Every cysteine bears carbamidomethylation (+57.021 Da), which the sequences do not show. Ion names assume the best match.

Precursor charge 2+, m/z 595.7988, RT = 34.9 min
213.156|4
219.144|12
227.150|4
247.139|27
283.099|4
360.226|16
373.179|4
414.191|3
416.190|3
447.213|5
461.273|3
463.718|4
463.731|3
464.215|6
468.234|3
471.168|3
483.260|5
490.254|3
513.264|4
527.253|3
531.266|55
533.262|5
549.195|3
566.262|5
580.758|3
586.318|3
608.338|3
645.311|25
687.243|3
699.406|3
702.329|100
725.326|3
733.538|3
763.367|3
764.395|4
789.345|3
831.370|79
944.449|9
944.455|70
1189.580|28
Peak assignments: 360.226 is b3 | 416.190 is y7²⁺ | 464.215 is y8-NH3²⁺ | 513.264 is y9-H2O²⁺ | 531.266 is y4 | 645.311 is y5 | 702.329 is y6 | 831.370 is y7 | 944.455 is y8
Peptide matches:
- FVLEGNPVCR (high)
Elemental formula: C52H83N15O15S | Precursor mass error: -7.0 ppm | Intensity explained: 68% | Cleavages seen: 5 of 9 | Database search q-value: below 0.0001

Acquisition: Digestion of the proteins employed trypsin.